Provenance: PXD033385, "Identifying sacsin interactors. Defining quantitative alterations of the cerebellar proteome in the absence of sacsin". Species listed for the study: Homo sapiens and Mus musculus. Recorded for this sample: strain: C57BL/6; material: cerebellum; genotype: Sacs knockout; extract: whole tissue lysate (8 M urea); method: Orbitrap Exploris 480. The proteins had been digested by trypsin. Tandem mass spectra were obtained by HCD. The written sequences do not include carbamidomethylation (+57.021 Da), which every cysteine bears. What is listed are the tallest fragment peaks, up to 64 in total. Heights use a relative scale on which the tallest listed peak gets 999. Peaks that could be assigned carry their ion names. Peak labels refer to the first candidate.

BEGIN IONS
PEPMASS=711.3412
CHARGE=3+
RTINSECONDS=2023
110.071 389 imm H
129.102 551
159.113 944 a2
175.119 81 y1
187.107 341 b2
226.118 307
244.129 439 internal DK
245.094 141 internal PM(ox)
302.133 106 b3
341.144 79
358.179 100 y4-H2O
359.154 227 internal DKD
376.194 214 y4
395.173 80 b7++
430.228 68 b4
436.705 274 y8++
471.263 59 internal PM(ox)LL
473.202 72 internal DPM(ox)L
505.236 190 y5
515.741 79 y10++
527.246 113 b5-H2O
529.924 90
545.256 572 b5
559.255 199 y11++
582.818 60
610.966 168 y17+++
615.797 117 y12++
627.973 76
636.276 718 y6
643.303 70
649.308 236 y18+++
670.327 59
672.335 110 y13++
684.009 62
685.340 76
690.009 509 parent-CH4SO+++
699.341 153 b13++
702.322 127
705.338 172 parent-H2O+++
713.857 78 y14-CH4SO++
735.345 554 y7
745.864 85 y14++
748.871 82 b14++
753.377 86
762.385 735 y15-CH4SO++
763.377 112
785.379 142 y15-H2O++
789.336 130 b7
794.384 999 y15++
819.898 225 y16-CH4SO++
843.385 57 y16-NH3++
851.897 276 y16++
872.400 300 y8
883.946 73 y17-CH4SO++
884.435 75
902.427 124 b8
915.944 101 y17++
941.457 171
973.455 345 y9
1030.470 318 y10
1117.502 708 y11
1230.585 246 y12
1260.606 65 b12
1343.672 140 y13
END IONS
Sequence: SVDKDPM(ox)LLSGTHVMEGSGR (99%)
Elemental formula: C87H146N26O32S2 | Theoretical neutral mass: 2131.0038 Da | Precursor mass error: -0.9 ppm | Matched intensity: 86% | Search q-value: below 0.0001 | Neutral mass: 2131.002 Da | Residues whose order the peaks leave open: S1-V2, G17-G19